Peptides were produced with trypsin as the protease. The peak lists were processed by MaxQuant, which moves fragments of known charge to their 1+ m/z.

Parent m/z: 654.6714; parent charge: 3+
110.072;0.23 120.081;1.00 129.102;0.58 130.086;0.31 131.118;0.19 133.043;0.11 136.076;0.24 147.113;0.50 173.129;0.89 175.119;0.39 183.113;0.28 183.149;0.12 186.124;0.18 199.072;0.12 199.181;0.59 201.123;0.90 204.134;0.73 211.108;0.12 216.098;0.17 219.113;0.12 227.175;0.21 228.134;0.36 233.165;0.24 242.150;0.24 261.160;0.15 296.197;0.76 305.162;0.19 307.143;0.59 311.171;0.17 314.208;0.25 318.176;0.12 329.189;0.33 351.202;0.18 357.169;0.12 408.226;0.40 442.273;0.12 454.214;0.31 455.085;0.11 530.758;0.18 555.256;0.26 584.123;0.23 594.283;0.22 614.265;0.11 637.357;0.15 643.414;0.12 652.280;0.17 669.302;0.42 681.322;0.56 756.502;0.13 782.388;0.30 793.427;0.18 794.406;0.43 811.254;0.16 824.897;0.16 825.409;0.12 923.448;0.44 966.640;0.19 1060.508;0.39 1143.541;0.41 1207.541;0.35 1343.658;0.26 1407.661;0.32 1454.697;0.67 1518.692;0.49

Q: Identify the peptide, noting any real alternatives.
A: LSLLQSIM(ox)HEISGEGFGK [99%]

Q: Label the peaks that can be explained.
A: immonium H at 110.072; immonium F at 120.081; y1-H2O at 129.102; y1-NH3 at 130.086; y1 at 147.113; a2 at 173.129; b2-H2O at 183.113; y2-H2O at 186.124; int(LL-CO) at 199.181; b2 at 201.123; y2 at 204.134; int(QS) at 216.098; int(LL) at 227.175; int(LQ) at 242.150; b3-H2O at 296.197; b3 at 314.208; y3 at 351.202; y4 at 408.226; y10 2+ at 530.758; y7 at 681.322; y8 at 794.406; y15 2+ at 824.897; y9 at 923.448; y10 at 1060.508; y11-CH4SO at 1143.541; y11 at 1207.541; y13-CH4SO at 1343.658; y13 at 1407.661; y14-NH3 at 1518.692